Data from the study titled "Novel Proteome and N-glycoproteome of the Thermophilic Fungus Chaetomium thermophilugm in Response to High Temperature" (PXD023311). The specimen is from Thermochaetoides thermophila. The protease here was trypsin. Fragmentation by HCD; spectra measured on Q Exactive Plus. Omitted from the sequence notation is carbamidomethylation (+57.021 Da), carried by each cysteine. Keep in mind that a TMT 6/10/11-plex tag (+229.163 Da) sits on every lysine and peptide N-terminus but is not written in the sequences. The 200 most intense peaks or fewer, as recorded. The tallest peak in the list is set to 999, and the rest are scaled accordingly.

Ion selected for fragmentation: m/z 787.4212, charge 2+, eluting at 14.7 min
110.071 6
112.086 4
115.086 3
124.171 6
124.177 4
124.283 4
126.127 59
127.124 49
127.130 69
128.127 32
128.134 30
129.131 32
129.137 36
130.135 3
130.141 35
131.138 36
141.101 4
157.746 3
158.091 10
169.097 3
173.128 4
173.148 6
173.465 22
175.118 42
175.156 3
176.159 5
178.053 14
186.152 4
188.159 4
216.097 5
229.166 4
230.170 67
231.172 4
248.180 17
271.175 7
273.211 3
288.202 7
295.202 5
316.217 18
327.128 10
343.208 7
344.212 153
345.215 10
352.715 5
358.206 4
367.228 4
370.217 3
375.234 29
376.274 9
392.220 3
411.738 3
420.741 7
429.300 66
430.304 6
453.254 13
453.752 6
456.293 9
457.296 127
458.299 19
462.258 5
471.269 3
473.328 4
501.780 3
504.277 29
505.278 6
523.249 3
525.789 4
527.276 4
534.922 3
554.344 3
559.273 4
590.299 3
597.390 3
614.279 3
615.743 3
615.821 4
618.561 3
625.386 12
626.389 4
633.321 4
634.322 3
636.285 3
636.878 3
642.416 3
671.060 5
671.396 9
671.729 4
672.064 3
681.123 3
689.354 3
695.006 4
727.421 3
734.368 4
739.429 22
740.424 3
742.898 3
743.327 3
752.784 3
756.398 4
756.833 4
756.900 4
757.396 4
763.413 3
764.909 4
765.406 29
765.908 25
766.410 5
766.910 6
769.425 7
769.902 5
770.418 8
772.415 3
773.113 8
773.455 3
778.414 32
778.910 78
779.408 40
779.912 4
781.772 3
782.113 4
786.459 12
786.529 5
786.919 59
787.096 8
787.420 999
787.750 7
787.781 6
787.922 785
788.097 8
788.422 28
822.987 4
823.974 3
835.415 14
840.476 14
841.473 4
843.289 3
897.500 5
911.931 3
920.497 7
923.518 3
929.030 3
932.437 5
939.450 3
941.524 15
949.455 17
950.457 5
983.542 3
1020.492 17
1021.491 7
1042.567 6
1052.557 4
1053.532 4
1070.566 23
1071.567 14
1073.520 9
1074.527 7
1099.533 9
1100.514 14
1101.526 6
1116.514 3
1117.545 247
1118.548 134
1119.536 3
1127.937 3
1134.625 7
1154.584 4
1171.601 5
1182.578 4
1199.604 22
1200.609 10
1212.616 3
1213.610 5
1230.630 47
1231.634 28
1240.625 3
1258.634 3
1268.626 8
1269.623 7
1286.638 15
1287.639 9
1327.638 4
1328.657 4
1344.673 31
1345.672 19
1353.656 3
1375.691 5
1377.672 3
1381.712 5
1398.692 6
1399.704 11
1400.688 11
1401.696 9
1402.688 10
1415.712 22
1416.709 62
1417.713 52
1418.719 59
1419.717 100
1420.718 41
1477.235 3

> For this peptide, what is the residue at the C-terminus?
That is arginine (R).

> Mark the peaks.
y1 +R (175.118), y2 +L (288.202), y3 +S (375.234), y4 +E (504.277), y5 +E (633.321), y6 +T (734.368), y7 +T (835.415), y8 +N (949.455), y9 +A (1020.492), y10 +P (1117.545), y10++ (559.273), y11 +L (1230.630), y11++ (615.821), b1 +N (344.212), b2 +L (457.296), b3 +P (554.344), b4 +A (625.386), b5 +N (739.429), b6 +T (840.476), b7 +T (941.524), b8 +E (1070.566), b9 +E (1199.604), b10 +S (1286.638), y1-NH3 (158.091), y2-NH3 (271.175), y3-NH3 (358.206), y8-NH3 (932.437), y10-H2O (1099.533), y10-NH3 (1100.514), y11-H2O (1212.616), y11-NH3 (1213.610), b7-H2O (923.518), b8-H2O (1052.557), b8-NH3 (1053.532), b9-NH3 (1182.578), b10-H2O (1268.626), b11-H2O (1381.712), a1 (316.217), a2 (429.300), a4 (597.390), a8 (1042.567), p-H2O++ (778.414), p-NH3++ (778.910), p++ (787.420), internal PA-CO (141.101), internal PA (169.097), internal NT (216.097), internal PANTTE (614.279), immonium R-NH3 (112.086), cleaved tag (230.170), tag reporter (126.127), tag reporter (127.124), tag reporter (127.130), tag reporter (128.127), tag reporter (128.134), tag reporter (129.131), tag reporter (129.137), tag reporter (130.135), tag reporter (130.141), tag reporter (131.138), cleaved tag M+1 (231.172), b1 M+1 (345.215), a2 M+1 (430.304), b2 M+1 (458.299), y4 M+1 (505.278), b4 M+1 (626.389), y5 M+1 (634.322), p-NH3++ M+1 (779.408), p-NH3++ M+2 (779.912), p++ M+1 (787.922), p++ M+2 (788.422), b6 M+1 (841.473), y8 M+1 (950.457), y9 M+1 (1021.491), b8 M+1 (1071.567), y10-NH3 M+1 (1101.526), y10 M+1 (1118.548), b9 M+1 (1200.609), y11 M+1 (1231.634), b10-H2O M+1 (1269.623), b10 M+1 (1287.639)

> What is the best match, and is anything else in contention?
NLPANTTEESLR, almost certain

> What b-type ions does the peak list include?
b1, b2, b3, b4, b5, b6, b7, b8, b9 and b10.